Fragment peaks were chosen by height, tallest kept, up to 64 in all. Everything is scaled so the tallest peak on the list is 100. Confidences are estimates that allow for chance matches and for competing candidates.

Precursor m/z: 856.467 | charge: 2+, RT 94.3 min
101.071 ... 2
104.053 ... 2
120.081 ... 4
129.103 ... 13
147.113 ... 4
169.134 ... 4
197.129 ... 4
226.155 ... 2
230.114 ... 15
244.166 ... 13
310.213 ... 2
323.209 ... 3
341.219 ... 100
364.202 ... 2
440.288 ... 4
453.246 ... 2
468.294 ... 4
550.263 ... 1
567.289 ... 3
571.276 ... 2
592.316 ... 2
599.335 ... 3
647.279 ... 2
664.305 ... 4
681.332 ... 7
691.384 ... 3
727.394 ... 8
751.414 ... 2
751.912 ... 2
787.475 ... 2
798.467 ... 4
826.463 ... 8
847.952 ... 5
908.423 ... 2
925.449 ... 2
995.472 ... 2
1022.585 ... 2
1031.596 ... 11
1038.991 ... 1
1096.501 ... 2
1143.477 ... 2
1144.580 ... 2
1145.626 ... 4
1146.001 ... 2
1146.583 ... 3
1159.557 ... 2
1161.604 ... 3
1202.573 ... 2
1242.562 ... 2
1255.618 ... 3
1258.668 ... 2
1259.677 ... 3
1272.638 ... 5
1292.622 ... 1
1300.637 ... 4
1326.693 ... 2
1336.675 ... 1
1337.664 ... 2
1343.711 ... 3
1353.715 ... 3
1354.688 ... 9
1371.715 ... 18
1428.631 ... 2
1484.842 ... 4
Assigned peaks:
ion	m/z
y1	147.11
y2	244.17
y3	341.22
y4	440.29
y7	787.48
y9	1031.60
y11	1259.68
y13++	751.41
b4	453.25
b5	567.29
b6	681.33
b8	925.45
b10	1159.56
b11	1272.64
b12	1371.72
y1-H2O	129.10
y2-H2O	226.16
y3-H2O	323.21
b5-NH3	550.26
b6-NH3	664.31
b8-NH3	908.42
b10-H2O++	571.28
b11-NH3	1255.62
b12-NH3	1354.69
a12	1343.71
p-NH3++	847.95
int. VP-CO	169.13
int. VP	197.13
int. LVP	310.21
int. PFSFL	592.32
int. PFSFLV	691.38
immonium Q	101.07
immonium F	120.08
y13++ 13C	751.91
Candidates, best first:
* [Gln->pyro-Glu]-QVKNNNPFSFLVPPK [secure]
Formula: C81H122N20O21
Theoretical neutral mass: 1710.9093 Da
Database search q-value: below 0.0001
Observed mass: 1710.919 Da
Further peaks fit a co-eluting peptide: RTPLMQVPVLVDLNGNHLWVNC[Carbamidomethyl]EQQYSSK, 4+, precursor 857.18. Ions: b4 468.29, b5 599.34, b6 727.39, b7 826.46, b9 1022.59, y9 1143.48, y11 1428.63

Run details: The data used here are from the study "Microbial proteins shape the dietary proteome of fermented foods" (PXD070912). Bead-beating lysis in 5% SDS, S-Trap digestion with trypsin, 1 µg peptides on 75 cm PepMap C18 nanoLC, 140 min gradient, Orbitrap Exploris 480 DDA top-15. Recorded for this sample: material: tempeh; extract: SDS lysate, S-Trap tryptic peptides. Digestion protease: trypsin. MS/MS on Orbitrap Exploris 480, fragmentation by HCD.